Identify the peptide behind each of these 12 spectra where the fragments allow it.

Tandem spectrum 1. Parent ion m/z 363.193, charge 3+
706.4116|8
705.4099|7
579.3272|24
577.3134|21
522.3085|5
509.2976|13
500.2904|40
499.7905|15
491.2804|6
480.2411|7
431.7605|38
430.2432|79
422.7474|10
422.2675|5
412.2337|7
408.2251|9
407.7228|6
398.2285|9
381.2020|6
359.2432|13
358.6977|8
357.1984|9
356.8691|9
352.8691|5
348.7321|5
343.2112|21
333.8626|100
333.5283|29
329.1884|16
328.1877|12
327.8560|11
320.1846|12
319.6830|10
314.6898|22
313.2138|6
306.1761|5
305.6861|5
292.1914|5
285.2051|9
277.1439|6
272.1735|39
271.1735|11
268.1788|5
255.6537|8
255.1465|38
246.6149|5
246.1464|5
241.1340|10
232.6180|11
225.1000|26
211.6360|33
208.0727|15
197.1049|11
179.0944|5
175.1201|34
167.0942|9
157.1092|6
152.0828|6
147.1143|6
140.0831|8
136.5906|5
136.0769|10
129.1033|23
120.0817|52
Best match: KDQHGYIAR - 90%
Annotation:
imm. Y 136.0769
y1-H2O 157.1092
y1 175.1201
b4-NH3(2+) 246.6149
y6(2+) 358.6977
y3 359.2432
y8(2+) 480.2411
y4 522.3085
y5 579.3272

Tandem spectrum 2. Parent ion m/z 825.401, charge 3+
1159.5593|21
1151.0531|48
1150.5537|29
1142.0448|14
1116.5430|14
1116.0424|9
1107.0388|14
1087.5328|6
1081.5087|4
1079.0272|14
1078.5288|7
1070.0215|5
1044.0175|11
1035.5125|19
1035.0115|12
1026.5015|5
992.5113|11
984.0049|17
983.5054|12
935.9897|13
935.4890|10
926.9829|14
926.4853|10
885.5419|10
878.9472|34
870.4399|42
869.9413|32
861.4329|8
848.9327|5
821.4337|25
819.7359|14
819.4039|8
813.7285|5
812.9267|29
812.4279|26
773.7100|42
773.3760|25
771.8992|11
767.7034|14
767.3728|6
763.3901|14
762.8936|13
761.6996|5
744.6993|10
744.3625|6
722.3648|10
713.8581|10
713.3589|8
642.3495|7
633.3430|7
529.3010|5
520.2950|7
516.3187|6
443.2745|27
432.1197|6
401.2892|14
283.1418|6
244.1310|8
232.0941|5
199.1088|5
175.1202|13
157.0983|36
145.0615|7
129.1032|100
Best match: unknown

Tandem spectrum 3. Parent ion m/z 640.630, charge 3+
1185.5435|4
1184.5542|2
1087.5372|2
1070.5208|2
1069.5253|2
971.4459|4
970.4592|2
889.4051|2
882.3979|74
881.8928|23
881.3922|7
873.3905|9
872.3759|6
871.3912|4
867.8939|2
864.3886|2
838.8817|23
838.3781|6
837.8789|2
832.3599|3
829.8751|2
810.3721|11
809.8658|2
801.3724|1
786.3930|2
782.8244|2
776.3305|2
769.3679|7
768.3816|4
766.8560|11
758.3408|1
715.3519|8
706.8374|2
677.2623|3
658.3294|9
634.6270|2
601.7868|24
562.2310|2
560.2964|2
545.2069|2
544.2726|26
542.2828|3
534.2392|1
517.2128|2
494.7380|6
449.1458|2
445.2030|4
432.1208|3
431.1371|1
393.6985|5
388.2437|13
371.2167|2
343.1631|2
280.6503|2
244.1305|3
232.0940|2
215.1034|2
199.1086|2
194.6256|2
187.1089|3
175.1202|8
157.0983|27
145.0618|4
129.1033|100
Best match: no peptide assigned

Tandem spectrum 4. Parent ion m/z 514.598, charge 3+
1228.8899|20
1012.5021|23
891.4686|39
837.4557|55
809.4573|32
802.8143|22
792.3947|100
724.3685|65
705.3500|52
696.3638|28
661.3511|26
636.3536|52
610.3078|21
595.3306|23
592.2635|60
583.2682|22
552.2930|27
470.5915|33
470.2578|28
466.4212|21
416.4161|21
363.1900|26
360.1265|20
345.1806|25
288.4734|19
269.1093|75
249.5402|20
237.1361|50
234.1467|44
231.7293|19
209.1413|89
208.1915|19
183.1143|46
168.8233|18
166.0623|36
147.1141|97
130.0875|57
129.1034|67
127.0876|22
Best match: no peptide assigned

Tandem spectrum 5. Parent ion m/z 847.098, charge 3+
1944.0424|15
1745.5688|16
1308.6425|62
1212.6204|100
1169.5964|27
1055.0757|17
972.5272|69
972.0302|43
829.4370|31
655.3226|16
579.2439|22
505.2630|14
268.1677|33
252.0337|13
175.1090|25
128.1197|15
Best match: not identified

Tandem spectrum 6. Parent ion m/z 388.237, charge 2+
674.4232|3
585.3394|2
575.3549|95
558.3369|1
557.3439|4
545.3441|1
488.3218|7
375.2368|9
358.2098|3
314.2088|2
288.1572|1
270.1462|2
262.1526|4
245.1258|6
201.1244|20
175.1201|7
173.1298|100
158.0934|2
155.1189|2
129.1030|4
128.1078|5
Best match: TVSLISR - 95%
Annotation:
y1-NH3 158.0934
a2 173.1298
y1 175.1201
b2 201.1244
y2-NH3 245.1258
y2 262.1526
b3-H2O 270.1462
b3 288.1572
internal SLI 314.2088
y3-NH3 358.2098
y3 375.2368
y4 488.3218
y5-H2O 557.3439
y5 575.3549
y6 674.4232

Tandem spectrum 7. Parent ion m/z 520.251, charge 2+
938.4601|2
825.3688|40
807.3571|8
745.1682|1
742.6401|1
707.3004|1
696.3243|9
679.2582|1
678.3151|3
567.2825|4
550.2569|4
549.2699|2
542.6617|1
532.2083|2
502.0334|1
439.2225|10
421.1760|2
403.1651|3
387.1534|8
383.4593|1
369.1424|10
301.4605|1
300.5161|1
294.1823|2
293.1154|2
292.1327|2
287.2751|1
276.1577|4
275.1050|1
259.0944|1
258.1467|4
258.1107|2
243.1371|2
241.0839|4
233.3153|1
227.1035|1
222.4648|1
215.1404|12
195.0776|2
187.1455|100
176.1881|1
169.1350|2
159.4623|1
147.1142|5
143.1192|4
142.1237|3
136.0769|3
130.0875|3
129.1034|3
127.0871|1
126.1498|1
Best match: TIEEQYEK - 99%
Annotation:
y1-H2O 129.1034
y1-NH3 130.0875
imm. Y 136.0769
y1 147.1142
a2 187.1455
b2 215.1404
internal EE-H2O 241.0839
internal IE 243.1371
internal EQ 258.1107
y2-H2O 258.1467
internal EE 259.0944
internal YE-H2O 275.1050
y2 276.1577
internal QY 292.1327
internal YE 293.1154
internal EEQ-H2O 369.1424
internal EEQ 387.1534
internal EQY-H2O 403.1651
internal EQY 421.1760
y3 439.2225
y4-H2O 549.2699
y4-NH3 550.2569
y4 567.2825
y5-H2O 678.3151
y5 696.3243
y6-H2O 807.3571
y6 825.3688
y7 938.4601

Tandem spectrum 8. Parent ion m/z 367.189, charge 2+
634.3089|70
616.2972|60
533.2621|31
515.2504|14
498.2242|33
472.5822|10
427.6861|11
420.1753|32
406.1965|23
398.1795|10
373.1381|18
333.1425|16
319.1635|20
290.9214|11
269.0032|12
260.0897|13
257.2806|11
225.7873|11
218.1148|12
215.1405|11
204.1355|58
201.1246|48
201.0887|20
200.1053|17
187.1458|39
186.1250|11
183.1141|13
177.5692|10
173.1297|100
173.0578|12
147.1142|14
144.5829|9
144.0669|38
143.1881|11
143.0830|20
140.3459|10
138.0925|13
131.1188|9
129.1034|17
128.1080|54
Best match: unassigned

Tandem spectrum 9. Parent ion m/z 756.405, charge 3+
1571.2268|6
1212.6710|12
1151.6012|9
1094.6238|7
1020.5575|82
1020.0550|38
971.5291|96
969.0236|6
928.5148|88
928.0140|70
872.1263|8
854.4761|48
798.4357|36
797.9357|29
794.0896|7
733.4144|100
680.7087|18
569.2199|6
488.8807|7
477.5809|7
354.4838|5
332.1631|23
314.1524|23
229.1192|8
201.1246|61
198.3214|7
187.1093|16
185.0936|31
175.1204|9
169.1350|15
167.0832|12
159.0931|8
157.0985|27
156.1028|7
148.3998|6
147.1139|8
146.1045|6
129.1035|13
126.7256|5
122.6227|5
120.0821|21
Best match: not identified

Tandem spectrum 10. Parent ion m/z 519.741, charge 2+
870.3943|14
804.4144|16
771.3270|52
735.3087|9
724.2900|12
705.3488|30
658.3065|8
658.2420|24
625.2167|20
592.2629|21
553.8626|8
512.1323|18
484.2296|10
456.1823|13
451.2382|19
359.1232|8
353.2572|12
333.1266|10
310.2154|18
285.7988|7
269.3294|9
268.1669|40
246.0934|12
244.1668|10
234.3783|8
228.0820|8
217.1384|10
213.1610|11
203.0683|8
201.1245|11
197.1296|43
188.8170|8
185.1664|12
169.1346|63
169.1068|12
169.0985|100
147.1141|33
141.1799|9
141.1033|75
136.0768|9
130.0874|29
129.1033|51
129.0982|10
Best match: unknown

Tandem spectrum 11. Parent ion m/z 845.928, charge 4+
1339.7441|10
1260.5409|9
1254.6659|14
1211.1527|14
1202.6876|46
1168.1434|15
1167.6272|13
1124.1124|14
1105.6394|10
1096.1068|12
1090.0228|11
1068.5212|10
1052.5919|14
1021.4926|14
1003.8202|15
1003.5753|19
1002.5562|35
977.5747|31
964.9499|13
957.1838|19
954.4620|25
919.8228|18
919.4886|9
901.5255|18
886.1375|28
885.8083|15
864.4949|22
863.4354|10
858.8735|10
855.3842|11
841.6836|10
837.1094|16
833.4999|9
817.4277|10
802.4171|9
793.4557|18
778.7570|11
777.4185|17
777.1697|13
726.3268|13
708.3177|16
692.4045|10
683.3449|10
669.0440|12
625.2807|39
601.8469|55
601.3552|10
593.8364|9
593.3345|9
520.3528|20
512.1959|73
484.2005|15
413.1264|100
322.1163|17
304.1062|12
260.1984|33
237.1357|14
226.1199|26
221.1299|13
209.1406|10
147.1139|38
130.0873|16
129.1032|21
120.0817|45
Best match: unassigned

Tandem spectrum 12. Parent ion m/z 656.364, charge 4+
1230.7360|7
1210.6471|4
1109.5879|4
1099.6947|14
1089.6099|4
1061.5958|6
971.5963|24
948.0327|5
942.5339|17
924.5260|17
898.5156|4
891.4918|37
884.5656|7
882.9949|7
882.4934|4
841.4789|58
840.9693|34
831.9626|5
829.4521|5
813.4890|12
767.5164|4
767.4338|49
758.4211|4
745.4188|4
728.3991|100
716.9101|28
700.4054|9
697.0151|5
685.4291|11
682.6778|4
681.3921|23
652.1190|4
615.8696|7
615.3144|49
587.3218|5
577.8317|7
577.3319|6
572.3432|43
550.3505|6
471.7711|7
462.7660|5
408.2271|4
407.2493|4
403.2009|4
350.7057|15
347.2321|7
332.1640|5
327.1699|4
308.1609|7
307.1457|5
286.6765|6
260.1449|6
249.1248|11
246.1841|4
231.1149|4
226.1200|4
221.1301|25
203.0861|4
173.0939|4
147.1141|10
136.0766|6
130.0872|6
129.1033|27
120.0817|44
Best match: no peptide assigned

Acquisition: Taxonomy: Trichoplusia ni. Sample conditions: strain: High Five cells; material: purified recombinant human UBR4/KCMF1/CALM1 complex with copurified insect proteins; extract: HisTrap affinity and size-exclusion purification. The enzyme used for digestion was trypsin. For these measurements the instrument was Orbitrap Exploris 480 and fragmentation was done by HCD.